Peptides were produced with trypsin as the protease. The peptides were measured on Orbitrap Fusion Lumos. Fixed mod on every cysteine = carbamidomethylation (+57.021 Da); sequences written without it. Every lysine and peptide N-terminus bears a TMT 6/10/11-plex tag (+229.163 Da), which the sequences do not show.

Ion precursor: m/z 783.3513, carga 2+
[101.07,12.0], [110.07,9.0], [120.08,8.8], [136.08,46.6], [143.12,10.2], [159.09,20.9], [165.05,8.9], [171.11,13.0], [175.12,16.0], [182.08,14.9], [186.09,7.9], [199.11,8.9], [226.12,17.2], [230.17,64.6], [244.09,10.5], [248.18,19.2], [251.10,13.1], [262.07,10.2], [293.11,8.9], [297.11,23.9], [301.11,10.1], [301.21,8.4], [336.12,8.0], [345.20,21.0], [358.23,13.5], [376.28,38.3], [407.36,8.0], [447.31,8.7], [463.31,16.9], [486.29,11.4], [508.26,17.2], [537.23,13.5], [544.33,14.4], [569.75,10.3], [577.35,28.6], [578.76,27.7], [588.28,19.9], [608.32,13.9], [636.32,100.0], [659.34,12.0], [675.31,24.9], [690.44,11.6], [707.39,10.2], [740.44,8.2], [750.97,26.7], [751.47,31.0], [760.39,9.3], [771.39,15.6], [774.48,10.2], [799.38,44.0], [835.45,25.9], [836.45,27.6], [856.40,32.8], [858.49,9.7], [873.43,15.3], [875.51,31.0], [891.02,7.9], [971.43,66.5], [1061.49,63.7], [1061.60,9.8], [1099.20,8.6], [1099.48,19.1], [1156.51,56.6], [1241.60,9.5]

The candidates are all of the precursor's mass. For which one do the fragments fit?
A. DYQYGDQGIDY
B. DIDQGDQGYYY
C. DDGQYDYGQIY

A, i.e. DYQYGDQGIDY.

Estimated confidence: 99%
Fragment assignments: Q immonium 101.07; Y immonium 136.08; y(1) 182.08; whole tag 230.17; y(2) 297.11; internal GDQ 301.11; internal YGD 336.12; b(1) 345.20; b(2) 508.26; a(3) 608.32; b(3) 636.32; a(4) 771.39; b(4) 799.38; b(5) 856.40; b(6) 971.43; b(7) 1099.48; b(8) 1156.51
Looks chimeric with: GGEDSISADPQWGQLNSK [z=3] - y(1) 376.28; y(2) 463.31; y(3) 577.35; b(4) 588.28; b(5) 675.31; y(4) 690.44; y(6) 875.51; b(9) 1061.49; y(7) 1061.60